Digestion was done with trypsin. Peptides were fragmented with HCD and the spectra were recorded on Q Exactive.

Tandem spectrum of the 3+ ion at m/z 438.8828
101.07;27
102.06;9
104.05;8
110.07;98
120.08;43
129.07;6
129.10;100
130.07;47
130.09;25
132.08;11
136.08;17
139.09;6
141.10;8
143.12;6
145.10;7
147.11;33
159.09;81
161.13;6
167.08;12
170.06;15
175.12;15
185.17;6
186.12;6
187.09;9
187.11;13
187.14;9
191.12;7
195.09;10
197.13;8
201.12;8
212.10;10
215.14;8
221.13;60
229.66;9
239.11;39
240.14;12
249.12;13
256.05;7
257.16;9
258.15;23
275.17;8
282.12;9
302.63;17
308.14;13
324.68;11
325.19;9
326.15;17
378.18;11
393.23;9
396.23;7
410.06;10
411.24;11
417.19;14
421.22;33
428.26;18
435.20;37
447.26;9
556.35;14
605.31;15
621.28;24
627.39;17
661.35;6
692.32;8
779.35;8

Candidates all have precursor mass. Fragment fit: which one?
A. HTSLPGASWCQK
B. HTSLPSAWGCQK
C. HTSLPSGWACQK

B
The counts of b and y ions that match are 6 for A, 9 for B and 7 for C.

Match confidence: 99%
Peak annotations: [(147.11, "y1"), (275.17, "y2"), (378.18, "y3"), (435.20, "y4"), (621.28, "y5"), (692.32, "y6"), (779.35, "y7"), (239.11, "b2"), (326.15, "b3"), (129.10, "y1-H2O"), (130.09, "y1-NH3"), (257.16, "y2-H2O"), (258.15, "y2-NH3"), (417.19, "y4-H2O"), (302.63, "y5-NH3^2"), (308.14, "b3-H2O"), (421.22, "b4-H2O"), (605.31, "b6-H2O"), (201.12, "internal-SL"), (101.07, "imm(Q)"), (110.07, "imm(H)"), (159.09, "imm(W)")]